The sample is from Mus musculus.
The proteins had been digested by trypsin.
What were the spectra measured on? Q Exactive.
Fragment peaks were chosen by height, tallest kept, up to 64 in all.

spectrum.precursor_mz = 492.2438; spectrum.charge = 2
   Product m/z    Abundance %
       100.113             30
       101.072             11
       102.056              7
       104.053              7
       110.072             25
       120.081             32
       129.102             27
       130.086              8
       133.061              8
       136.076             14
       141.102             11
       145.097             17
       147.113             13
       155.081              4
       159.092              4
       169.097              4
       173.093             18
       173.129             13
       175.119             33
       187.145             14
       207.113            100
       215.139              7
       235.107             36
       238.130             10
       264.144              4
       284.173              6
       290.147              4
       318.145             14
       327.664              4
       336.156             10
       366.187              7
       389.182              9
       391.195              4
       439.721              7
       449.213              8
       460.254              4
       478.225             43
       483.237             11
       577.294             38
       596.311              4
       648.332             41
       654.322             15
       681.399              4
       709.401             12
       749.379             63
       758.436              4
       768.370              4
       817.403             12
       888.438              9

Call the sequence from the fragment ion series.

Precursor m/z 492.2438, charge 2+, neutral mass 982.473 Da.

Start at 19.018 (water plus a proton) and follow the y series from the C-terminus:
y1 175.119: +156.101 = R
y2 290.147: +115.028 = D
y3 391.195: +101.048 = T
y4 478.225: +87.030 = S
y5 577.294: +99.069 = V
y6 648.332: +71.038 = A
y7 749.379: +101.047 = T
Intact peptide (MH+) less the final y ion: 234.10 = a gap that could be A + Y, or F + S, or H + P

b series, N-terminal end first, starting from the mass of a proton (1.007):
b2 235.107: +234.100 = a gap that could be A + Y, or F + S, or H + P
b3 336.156: +101.049 = T

From these steps alone: <gap 234.100>TAVSTDR.

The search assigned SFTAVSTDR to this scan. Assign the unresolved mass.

- SF: calculated 234.100, observed 234.100
The peptide's calculated mass is 982.472 Da.

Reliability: high
Ion assignments:
imm. F: 120.081
TA-CO internal: 145.097
TA-H2O internal: 155.081
TA internal: 173.093
y1: 175.119
a2: 207.113
b2: 235.107
y2: 290.147
b3-H2O: 318.145
b3: 336.156
y7-H2O 2+: 366.187
b4-H2O: 389.182
y3: 391.195
y8-H2O 2+: 439.721
y4: 478.225
precursor-H2O 2+: 483.237
y5: 577.294
y6: 648.332
y7: 749.379